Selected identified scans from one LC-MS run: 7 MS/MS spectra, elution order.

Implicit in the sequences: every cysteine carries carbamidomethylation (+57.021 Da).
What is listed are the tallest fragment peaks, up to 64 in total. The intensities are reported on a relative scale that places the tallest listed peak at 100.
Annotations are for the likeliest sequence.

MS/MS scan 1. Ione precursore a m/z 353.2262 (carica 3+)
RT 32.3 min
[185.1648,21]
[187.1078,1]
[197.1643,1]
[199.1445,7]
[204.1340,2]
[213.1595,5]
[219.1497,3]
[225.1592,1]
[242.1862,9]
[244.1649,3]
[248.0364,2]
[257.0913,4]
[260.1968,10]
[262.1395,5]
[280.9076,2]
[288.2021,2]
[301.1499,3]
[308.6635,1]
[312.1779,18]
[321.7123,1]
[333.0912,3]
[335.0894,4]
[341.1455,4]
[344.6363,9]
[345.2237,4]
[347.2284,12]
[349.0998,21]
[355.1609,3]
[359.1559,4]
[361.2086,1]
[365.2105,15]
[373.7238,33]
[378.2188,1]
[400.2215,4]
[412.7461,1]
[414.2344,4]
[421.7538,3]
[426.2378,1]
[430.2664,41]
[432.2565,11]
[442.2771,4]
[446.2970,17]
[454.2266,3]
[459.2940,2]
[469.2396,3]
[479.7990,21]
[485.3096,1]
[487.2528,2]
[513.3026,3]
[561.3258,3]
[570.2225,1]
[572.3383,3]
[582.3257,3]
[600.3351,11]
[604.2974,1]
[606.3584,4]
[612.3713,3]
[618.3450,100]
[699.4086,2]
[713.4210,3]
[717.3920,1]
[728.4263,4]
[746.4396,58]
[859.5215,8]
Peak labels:
185.16  internal VL-CO
187.11  internal VS
199.14  b2
213.16  internal VL
242.19  y2-H2O
260.20  y2
301.15  internal KGD
347.23  y3
359.16  internal GDVS
365.21  y7-NH3^2+
373.72  y7^2+
400.22  internal KGDV
414.23  internal LKGD
421.75  y8-NH3^2+
430.27  y8^2+
446.30  y4
479.80  y9^2+
561.33  y5
600.34  y6-H2O
612.37  b6
618.35  y6
728.43  y7-H2O
746.44  y7
859.52  y8
Possible identities:
1. VVLKGDVSLK, probability 0.99

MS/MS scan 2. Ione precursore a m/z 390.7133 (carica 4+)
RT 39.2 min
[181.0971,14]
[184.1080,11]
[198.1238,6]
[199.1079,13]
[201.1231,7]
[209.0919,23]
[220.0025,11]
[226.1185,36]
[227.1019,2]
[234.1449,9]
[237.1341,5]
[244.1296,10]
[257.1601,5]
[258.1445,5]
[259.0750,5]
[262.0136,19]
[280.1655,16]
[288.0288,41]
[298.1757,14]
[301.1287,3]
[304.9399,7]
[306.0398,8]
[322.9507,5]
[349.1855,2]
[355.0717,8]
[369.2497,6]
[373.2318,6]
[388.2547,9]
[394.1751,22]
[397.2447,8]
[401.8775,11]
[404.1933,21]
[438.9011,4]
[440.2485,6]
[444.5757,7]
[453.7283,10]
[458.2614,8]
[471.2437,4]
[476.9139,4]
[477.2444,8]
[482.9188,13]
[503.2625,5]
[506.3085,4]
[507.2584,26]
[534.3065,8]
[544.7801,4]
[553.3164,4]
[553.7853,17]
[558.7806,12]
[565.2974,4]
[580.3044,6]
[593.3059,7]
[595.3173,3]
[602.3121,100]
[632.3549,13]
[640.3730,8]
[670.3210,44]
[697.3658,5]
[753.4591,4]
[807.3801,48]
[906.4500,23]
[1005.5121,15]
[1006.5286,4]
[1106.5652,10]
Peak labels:
181.10  internal PT-H2O
199.11  internal PT
201.12  a2
234.14  y2
237.13  internal VH
244.13  internal DK
280.17  internal PTV-H2O
298.18  internal PTV
301.13  internal HY
394.18  y3
397.24  internal PTVV
401.88  y10^3+
404.19  y6^2+
444.58  y11^3+
453.73  y7^2+
482.92  y12^3+
503.26  y8^2+
507.26  y4
534.31  internal PTVVH
544.78  y9-H2O^2+
553.79  y9^2+
593.31  y10-H2O^2+
602.31  y10^2+
670.32  y5
697.37  internal PTVVHY
807.38  y6
906.45  y7
1005.51  y8
1106.57  y9
Possible identities:
1. LDKPTVVHYLCSK, probability 0.99

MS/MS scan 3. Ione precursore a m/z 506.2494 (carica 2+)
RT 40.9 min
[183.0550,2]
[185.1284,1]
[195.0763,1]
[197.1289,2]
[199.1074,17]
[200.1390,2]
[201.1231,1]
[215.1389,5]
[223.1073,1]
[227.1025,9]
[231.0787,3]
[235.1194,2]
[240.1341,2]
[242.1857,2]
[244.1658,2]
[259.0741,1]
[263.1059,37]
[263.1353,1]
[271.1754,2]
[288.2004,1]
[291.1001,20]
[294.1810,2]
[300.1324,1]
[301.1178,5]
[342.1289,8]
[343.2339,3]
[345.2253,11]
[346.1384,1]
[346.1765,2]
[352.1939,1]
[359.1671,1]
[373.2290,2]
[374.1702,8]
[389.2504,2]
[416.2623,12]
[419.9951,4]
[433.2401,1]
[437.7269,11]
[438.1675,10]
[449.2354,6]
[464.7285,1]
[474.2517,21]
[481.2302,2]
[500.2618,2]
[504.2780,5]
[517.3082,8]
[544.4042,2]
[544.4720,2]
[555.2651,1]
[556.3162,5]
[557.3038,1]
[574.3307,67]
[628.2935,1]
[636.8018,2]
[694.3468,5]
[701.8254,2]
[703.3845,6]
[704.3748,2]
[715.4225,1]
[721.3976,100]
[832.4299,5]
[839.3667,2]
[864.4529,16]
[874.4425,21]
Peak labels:
227.10  b2-CH4SO
263.11  a2
271.18  y2-NH3
288.20  y2
291.10  b2
345.23  y3
352.19  y7-H2O^2+
374.17  b3-CH4SO
416.26  y4
438.17  b3
474.25  p-CH4SO^2+
517.31  y5
556.32  y6-H2O
557.30  y6-NH3
574.33  y6
703.38  y7-H2O
704.37  y7-NH3
721.40  y7
Possible identities:
1. [Acetyl]-M[Oxidation]TFGTAGLR, probability 0.99

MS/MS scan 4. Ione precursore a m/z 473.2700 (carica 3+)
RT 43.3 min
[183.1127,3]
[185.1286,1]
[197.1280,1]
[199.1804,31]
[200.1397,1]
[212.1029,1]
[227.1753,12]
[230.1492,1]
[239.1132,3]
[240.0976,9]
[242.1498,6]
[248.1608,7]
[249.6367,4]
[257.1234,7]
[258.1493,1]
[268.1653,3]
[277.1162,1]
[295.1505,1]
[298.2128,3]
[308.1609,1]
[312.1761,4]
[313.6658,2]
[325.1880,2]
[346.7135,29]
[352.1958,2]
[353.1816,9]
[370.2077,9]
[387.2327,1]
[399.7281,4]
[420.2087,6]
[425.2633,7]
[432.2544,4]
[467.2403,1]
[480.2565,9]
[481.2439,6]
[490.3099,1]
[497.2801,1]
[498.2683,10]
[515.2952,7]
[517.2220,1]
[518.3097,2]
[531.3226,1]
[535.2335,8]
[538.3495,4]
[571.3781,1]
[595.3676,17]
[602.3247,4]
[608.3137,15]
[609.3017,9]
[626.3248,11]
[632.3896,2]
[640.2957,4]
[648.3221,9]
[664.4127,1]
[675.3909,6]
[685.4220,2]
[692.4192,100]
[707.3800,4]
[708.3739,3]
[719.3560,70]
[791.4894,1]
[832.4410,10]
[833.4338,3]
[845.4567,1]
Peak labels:
197.13  internal VP
199.18  internal LL-CO
227.18  internal LL
239.11  b2-H2O
240.10  b2-NH3
242.15  internal QL
257.12  b2
268.17  internal PGL
295.15  y2-NH3
312.18  y2
325.19  internal QVP
346.71  y6^2+
352.20  b3-H2O
353.18  b3-NH3
370.21  b3
425.26  y3
480.26  b4-H2O
481.24  b4-NH3
498.27  b4
518.31  internal PGLLH
538.35  y4
595.37  y5
608.31  b5-H2O
609.30  b5-NH3
626.32  b5
675.39  y6-NH3
692.42  y6
707.38  b6-H2O
708.37  b6-NH3
791.49  y7
Possible identities:
1. QQLQQVPGLLHR isolated at M+1, probability 0.90

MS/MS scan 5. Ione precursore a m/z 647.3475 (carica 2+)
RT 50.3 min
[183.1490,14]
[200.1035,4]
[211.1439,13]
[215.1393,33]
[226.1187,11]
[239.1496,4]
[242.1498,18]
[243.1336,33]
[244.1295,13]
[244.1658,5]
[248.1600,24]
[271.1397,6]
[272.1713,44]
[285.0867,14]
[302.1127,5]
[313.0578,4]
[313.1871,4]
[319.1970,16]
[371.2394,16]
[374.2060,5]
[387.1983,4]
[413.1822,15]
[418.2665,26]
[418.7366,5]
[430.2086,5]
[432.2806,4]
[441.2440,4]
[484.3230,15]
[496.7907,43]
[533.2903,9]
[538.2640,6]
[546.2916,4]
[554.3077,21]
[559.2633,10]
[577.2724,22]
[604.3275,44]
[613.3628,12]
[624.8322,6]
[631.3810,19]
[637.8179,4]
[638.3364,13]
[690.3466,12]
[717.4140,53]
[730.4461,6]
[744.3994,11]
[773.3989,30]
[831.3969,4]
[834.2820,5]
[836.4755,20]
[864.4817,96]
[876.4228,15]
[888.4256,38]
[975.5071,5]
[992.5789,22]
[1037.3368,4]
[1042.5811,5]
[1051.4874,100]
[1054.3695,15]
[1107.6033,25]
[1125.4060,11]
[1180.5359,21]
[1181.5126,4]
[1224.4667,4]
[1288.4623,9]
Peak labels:
244.13  internal DK
248.16  y2
302.11  b2
319.20  y3
413.18  b3-NH3
418.27  y4
430.21  b3
496.79  y9^2+
533.29  y5
554.31  y10^2+
559.26  b4-H2O
577.27  b4
604.33  y6
638.34  p-H2O^2+
717.41  y7
864.48  y8
876.42  b7
992.58  y9
1107.60  y10
Possible identities:
1. WDKFIADVATK, probability 0.99

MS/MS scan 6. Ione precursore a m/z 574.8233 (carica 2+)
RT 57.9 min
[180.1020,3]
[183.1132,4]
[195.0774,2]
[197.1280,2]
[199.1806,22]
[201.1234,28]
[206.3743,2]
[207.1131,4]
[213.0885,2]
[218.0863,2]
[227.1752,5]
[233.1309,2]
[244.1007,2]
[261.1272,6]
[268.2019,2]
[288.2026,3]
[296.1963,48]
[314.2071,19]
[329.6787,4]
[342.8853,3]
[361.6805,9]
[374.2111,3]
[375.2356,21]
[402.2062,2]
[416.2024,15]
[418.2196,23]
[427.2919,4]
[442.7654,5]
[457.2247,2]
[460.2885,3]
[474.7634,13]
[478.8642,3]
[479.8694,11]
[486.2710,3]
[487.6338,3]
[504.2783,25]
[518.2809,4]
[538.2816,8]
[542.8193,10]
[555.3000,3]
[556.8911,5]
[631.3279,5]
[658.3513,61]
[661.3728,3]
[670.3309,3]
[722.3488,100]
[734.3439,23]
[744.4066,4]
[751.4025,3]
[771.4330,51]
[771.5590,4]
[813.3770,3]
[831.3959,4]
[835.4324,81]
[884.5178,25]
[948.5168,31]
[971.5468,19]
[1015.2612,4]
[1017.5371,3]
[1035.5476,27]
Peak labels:
183.11  b2-H2O
199.18  internal LL-CO
201.12  b2
227.18  internal LL
233.13  internal LM[Oxidation]-CO
261.13  internal LM[Oxidation]
288.20  y2
296.20  b3-H2O
314.21  b3
329.68  y6-CH4SO^2+
361.68  y6^2+
374.21  internal LLM[Oxidation]
375.24  y3
418.22  y7^2+
427.29  b4
442.77  y8-CH4SO^2+
474.76  y8^2+
486.27  y4-H2O
504.28  y4
518.28  y9^2+
542.82  p-CH4SO^2+
658.35  y6-CH4SO
722.35  y6
771.43  y7-CH4SO
835.43  y7
884.52  y8-CH4SO
948.52  y8
971.55  y9-CH4SO
1017.54  y9-H2O
1035.55  y9
Possible identities:
1. LSLLM[Oxidation]AESLR, probability 0.99

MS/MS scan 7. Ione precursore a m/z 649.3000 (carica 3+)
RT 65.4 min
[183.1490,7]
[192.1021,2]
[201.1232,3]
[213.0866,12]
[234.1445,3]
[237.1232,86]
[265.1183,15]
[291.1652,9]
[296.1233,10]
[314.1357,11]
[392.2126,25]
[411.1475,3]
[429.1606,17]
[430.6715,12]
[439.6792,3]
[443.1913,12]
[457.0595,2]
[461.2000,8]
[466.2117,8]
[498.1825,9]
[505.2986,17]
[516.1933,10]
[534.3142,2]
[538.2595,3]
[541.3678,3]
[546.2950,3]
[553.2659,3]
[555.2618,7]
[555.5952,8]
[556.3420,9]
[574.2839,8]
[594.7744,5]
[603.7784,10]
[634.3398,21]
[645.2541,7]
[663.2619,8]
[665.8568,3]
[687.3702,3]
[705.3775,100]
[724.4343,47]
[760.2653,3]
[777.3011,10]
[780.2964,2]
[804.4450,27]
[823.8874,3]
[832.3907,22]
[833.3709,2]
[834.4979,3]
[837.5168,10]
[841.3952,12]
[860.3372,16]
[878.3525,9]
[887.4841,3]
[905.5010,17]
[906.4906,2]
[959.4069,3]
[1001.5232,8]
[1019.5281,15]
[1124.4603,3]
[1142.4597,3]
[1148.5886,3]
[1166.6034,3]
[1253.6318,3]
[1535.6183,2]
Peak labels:
201.12  internal TV
213.09  internal PD
234.14  y2
237.12  a2
265.12  b2
291.17  y3
296.12  internal PDT-H2O
314.14  internal PDT
392.21  y4
429.16  internal PDTD
505.30  y5
516.19  internal PDTDS
634.34  y6
663.26  internal PDTDSF
687.37  y7-H2O
705.38  y7
780.30  b7
804.45  y8
832.39  y16-H2O^2+
841.40  y16^2+
887.48  y9-H2O
905.50  y9
1001.52  y10-H2O
1019.53  y10
1124.46  b10-H2O
1142.46  b10
1148.59  y11-H2O
1166.60  y11
1253.63  y12
Possible identities:
1. TYPDTDSFNTVAEITGSK, probability 0.90

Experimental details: Sample source (organism): Homo sapiens. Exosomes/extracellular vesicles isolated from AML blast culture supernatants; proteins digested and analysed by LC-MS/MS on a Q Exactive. Conditions of this sample: material: exosomes (extracellular vesicles) from AML blasts; clinical group: acute myeloid leukemia; method: LC-MS/MS, Q Exactive. Cleaved with trypsin. Fragment ions were generated by HCD.